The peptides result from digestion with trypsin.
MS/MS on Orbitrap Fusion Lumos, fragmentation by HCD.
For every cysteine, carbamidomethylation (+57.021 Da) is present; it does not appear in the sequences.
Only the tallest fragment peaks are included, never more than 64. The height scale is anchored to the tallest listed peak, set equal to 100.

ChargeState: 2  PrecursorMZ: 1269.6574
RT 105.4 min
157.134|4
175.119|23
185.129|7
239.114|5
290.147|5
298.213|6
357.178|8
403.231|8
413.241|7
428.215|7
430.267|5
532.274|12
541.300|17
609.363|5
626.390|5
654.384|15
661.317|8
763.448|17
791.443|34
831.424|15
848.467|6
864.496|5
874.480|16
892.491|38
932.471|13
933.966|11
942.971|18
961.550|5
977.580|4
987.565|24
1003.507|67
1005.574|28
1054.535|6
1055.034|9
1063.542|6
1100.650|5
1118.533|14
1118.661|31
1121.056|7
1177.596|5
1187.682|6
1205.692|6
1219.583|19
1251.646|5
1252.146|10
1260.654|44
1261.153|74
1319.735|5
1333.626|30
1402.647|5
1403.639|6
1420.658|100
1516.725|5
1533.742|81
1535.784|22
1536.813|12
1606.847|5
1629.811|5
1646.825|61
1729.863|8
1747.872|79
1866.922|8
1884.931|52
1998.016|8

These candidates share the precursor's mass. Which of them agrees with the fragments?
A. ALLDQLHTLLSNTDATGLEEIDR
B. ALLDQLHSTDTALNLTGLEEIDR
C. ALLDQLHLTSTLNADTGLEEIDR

(A)
Matched b and y ion counts: 33 for A, 21 for B and 24 for C.

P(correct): 99%
Fragment annotation: 157.134 (a2+), 175.119 (y1+), 185.129 (b2+), 239.114 (int(HT)), 290.147 (y2+), 298.213 (b3+), 357.178 (int(LDQ)), 403.231 (y3+), 413.241 (b4+), 532.274 (y4+), 541.300 (b5+), 626.390 (a6+), 654.384 (b6+), 661.317 (y5+), 763.448 (a7+), 791.443 (b7+), 831.424 (y7+), 864.496 (a8+), 874.480 (b8-H2O+), 892.491 (b8+), 932.471 (y8+), 933.966 (y17-H2O++), 942.971 (y17++), 977.580 (a9+), 987.565 (b9-H2O+), 1003.507 (y9+), 1005.574 (b9+), 1054.535 (y19-H2O++), 1055.034 (y19-NH3++), 1063.542 (y19++), 1100.650 (b10-H2O+), 1118.533 (y10+), 1118.661 (b10+), 1121.056 (y20++), 1177.596 (y21++), 1187.682 (b11-H2O+), 1205.692 (b11+), 1219.583 (y11+), 1260.654 (parent-H2O++), 1261.153 (parent-NH3++), 1319.735 (b12+), 1333.626 (y12+), 1402.647 (y13-H2O+), 1403.639 (y13-NH3+), 1420.658 (y13+), 1516.725 (y14-NH3+), 1533.742 (y14+), 1606.847 (b15+), 1629.811 (y15-NH3+), 1646.825 (y15+), 1729.863 (y16-H2O+), 1747.872 (y16+), 1866.922 (y17-H2O+), 1884.931 (y17+), 1998.016 (y18+)